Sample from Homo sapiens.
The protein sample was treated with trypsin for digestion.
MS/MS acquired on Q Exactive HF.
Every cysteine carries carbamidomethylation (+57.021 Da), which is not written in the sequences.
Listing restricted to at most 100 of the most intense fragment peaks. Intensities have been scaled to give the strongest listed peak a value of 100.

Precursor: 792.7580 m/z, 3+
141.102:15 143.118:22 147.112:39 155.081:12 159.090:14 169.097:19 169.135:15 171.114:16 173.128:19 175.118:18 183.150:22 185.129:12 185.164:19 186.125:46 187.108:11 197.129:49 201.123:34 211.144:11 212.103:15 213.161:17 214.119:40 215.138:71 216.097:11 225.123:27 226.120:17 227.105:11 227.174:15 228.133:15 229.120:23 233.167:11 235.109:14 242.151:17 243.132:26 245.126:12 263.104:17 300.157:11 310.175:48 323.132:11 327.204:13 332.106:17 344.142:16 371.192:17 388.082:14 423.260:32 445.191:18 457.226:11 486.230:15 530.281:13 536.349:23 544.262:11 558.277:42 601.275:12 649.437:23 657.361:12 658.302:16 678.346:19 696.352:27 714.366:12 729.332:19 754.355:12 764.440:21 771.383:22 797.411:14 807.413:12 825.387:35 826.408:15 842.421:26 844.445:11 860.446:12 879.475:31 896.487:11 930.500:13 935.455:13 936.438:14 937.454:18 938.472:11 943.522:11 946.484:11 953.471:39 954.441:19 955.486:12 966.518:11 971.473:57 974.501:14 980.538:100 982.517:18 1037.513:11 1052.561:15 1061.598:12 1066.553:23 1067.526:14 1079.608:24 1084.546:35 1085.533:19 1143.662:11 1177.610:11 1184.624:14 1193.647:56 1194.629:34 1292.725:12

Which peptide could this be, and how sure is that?
* ELDDKLEQLVNVTDDLLIYK 99%

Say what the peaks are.
147.112 = y1, 215.138 = a2, 225.123 = b2-H2O, 243.132 = b2, 310.175 = y2, 327.204 = internal LVN, 344.142 = internal LDD, 371.192 = internal LEQ, 423.260 = y3, 445.191 = internal TDDL, 457.226 = internal DDLL, 486.230 = b8(2+), 536.349 = y4, 601.275 = b5, 649.437 = y5, 696.352 = b6-H2O, 714.366 = b6, 825.387 = b7-H2O, 879.475 = y7, 943.522 = y16-H2O(2+), 953.471 = b8-H2O, 954.441 = b8-NH3, 971.473 = b8, 980.538 = y8, 1061.598 = y9-H2O, 1066.553 = b9-H2O, 1067.526 = b9-NH3, 1079.608 = y9, 1084.546 = b9, 1193.647 = y10, 1292.725 = y11

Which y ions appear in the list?
y1, y2, y3, y4, y5, y7, y8, y9, y10 and y11.